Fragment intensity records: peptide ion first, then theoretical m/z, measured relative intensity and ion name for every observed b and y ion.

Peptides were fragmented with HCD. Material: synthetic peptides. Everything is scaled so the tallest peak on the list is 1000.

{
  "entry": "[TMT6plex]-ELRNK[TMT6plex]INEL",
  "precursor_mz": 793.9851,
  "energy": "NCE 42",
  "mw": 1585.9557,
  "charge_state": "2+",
  "peak_list": [[359.213, 1000, "b1"], [472.297, 430, "b2"], [550.353, 380, "b5++"], [558.340, 270, "y7++"], [606.895, 270, "b6++"], [614.882, 680, "y8++"], [628.398, 410, "b3"], [663.917, 620, "b7++"], [728.438, 390, "b8++"], [742.441, 420, "b4"], [845.529, 150, "y5"], [959.572, 200, "y6"], [1115.673, 110, "y7"], [1228.757, 210, "y8"]]
}

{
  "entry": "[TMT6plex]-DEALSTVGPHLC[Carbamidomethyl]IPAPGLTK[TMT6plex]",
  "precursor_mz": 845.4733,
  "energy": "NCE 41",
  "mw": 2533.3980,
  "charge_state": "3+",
  "peak_list": [[345.197, 130, "b1"], [372.744, 30, "y5++"], [376.276, 330, "y1"], [408.263, 30, "y6++"], [474.240, 190, "b2"], [477.323, 320, "y2"], [545.277, 260, "b3"], [590.407, 100, "y3"], [618.825, 720, "b10++"], [647.429, 140, "y4"], [658.361, 310, "b4"], [675.367, 180, "b11++"], [744.482, 1000, "y5"], [745.393, 130, "b5"], [755.382, 120, "b12++"], [815.519, 130, "y6"], [846.441, 360, "b6"], [912.572, 450, "y7"], [945.509, 230, "b7"], [1002.531, 610, "b8"], [1025.656, 30, "y8"], [1185.686, 20, "y9"], [1236.642, 20, "b10"]]
}

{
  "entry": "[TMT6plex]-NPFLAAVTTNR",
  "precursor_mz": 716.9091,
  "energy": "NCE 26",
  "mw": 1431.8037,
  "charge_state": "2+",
  "peak_list": [[175.119, 140, "y1"], [289.162, 20, "y2"], [344.213, 1000, "b1"], [390.210, 20, "y3"], [441.266, 30, "b2"], [491.257, 50, "y4"], [545.306, 20, "y10++"], [588.334, 70, "b3"], [590.326, 50, "y5"], [661.363, 100, "y6"], [701.418, 140, "b4"], [732.400, 160, "y7"], [772.456, 90, "b5"], [843.493, 120, "b6"], [845.484, 90, "y8"], [942.561, 120, "b7"], [992.552, 40, "y9"], [1043.609, 60, "b8"], [1089.605, 820, "y10"], [1144.656, 20, "b9"], [1258.699, 50, "b10"]]
}

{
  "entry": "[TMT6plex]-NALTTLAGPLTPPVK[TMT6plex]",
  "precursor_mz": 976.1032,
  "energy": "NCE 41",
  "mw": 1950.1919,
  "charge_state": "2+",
  "peak_list": [[344.213, 260, "b1"], [376.276, 280, "y1"], [415.250, 410, "b2"], [475.344, 40, "y2"], [528.334, 320, "b3"], [572.397, 300, "y3"], [629.382, 240, "b4"], [669.450, 1000, "y4"], [730.430, 330, "b5"], [770.497, 80, "y5"], [843.514, 190, "b6"], [914.551, 190, "b7"], [971.572, 180, "b8"], [980.634, 30, "y7"], [1037.656, 30, "y8"], [1108.693, 10, "y9"], [1181.709, 30, "b10"], [1282.757, 10, "b11"]]
}

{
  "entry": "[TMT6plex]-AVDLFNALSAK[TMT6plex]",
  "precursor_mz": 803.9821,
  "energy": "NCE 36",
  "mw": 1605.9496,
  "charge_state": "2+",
  "peak_list": [[301.207, 430, "b1"], [376.276, 370, "y1"], [400.276, 300, "b2"], [447.313, 210, "y2"], [515.303, 1000, "b3"], [534.345, 430, "y3"], [628.387, 380, "b4"], [647.429, 220, "y4"], [718.466, 240, "y5"], [775.455, 310, "b5"], [832.509, 280, "y6"], [889.498, 250, "b6"], [960.535, 290, "b7"], [979.577, 210, "y7"], [1073.619, 200, "b8"], [1092.661, 250, "y8"], [1160.651, 80, "b9"], [1207.688, 130, "y9"], [1231.688, 30, "b10"], [1306.757, 80, "y10"]]
}

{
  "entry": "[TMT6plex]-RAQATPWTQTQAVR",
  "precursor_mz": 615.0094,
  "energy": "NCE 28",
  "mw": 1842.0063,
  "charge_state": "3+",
  "peak_list": [[175.119, 500, "y1"], [379.230, 1000, "b5++"], [520.796, 500, "b7++"], [543.788, 500, "y9++"], [571.319, 250, "b8++"], [574.331, 250, "y5"], [635.349, 250, "b9++"], [702.389, 250, "y6"], [803.437, 500, "y7"]]
}

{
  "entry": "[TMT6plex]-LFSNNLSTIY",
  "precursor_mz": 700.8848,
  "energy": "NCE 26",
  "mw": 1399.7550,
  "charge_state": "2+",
  "peak_list": [[182.081, 40, "y1"], [295.165, 140, "y2"], [343.254, 20, "b1"], [396.213, 20, "y3"], [483.245, 10, "y4"], [490.323, 50, "b2"], [577.355, 20, "b3"], [691.398, 120, "b4"], [805.441, 1000, "b5"], [918.525, 330, "b6"], [1005.557, 240, "b7"], [1106.604, 480, "b8"], [1219.688, 30, "b9"]]
}

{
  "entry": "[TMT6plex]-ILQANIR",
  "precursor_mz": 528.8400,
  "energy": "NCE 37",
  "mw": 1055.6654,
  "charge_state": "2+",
  "peak_list": [[175.119, 1000, "y1"], [288.203, 120, "y2"], [343.254, 660, "b1"], [402.246, 60, "y3"], [456.338, 550, "b2"], [473.283, 130, "y4"], [584.397, 730, "b3"], [601.342, 230, "y5"], [655.434, 550, "b4"], [714.426, 770, "y6"], [769.477, 860, "b5"], [882.561, 180, "b6"]]
}